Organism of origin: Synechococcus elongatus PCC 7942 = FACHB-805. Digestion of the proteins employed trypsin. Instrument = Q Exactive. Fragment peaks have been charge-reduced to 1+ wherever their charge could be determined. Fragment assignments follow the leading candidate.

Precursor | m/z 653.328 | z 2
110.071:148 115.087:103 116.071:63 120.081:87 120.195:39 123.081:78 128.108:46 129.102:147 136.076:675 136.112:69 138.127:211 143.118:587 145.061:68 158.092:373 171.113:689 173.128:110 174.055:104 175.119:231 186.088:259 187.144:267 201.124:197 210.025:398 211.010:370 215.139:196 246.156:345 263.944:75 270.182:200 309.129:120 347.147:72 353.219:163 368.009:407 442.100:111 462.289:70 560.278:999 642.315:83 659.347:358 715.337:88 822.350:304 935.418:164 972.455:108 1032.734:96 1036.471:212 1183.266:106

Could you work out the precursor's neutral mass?
Result 1304.641 Da; calc: (m/z − 1.00728) × 2.

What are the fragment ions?
a2: 143.118
y1-NH3: 158.092
b2: 171.113
y1: 175.119
y2: 246.156
b3: 270.182
b4-H2O: 353.219
y7: 822.350
y8: 935.418
y9: 1036.471

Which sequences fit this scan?
AVVTLENGEM[Oxidation]AR
Confidence: 99%

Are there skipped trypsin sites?
Zero missed sites.

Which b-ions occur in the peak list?
b2 and b3.

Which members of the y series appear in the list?
y1, y2, y7, y8 and y9.

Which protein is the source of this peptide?
Glutamine--fructose-6-phosphate aminotransferase [isomerizing] (glmS, Q31QV3), residues 212 to 223.